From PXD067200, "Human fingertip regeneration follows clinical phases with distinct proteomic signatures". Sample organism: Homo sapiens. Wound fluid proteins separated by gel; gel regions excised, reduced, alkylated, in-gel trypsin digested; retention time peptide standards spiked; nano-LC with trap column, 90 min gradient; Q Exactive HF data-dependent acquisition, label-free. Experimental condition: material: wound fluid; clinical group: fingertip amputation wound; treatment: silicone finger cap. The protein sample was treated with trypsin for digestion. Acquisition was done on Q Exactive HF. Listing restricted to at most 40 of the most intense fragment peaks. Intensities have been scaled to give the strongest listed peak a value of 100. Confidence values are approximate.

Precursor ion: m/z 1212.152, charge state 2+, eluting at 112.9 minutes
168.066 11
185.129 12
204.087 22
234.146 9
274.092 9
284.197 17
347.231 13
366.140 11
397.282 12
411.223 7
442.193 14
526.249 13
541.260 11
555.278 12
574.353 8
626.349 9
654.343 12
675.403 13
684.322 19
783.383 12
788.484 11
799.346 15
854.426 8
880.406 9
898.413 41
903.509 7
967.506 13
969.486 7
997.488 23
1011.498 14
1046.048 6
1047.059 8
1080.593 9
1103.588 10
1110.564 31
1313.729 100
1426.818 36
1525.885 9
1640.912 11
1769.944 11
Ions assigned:
y12: 1313.729
b8: 898.413
y13: 1426.818
b10: 1110.564
b9: 997.488
y6: 675.403
int PLAED: 526.249
y3: 347.231
int LA: 185.129
b7: 783.383
b6: 654.343
b5: 541.260
y15: 1640.912
y16: 1769.944
y7: 788.484
y10: 1103.588
b8-H2O: 880.406
y14: 1525.885
a6: 626.349
y2: 234.146
y5: 574.353
y8: 903.509
a9: 969.486
int PLAE: 411.223
Proposed peptides:
* [Carbamidomethyl]-VPTADLEDVLPLAEDITNILSK - low
* VPTAD[Carbamidomethyl]LEDVLPLAEDITNILSK - very low
Measured neutral mass: 2422.289 Da